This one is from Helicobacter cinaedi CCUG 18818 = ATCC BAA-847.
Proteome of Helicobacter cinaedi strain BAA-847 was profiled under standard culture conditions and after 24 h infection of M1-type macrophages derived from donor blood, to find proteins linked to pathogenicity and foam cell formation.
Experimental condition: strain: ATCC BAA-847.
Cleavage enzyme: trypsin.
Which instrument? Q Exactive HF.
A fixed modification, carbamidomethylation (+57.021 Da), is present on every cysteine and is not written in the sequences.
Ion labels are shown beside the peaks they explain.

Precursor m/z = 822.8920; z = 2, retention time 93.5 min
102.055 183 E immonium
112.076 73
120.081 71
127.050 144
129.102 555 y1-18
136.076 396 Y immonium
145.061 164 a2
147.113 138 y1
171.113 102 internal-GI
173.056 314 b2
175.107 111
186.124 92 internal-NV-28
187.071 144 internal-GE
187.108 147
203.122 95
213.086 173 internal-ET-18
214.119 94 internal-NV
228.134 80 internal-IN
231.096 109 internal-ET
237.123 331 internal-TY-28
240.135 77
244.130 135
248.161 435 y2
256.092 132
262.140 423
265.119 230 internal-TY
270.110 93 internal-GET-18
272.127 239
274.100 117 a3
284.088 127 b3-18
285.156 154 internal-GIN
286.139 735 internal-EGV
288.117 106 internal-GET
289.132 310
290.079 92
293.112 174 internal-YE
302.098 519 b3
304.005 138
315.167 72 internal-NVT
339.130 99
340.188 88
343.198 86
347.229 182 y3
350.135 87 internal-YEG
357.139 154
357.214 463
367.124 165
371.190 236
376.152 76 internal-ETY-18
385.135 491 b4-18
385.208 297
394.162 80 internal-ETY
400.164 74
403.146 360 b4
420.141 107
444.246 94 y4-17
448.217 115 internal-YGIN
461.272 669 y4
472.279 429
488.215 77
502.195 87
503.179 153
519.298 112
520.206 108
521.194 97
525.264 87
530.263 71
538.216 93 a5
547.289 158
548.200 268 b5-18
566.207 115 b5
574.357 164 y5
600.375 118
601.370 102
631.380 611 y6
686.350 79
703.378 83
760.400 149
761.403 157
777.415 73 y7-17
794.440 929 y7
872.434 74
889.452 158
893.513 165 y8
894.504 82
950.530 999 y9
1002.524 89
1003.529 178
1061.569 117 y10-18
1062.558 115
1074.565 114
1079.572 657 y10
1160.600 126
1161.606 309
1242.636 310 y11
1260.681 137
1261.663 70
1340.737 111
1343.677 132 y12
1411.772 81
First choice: N[+0.9840]GETYEGVYGINVTK
ID confidence: confident, 98%
PTMs: deamidation on N1
Chemical formula: C72H109N17O27
Theoretical neutral mass: 1643.7679 Da
Error: +1.0 ppm
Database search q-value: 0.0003
Protein's organism: Helicobacter cinaedi
Neutral mass: 1643.769 Da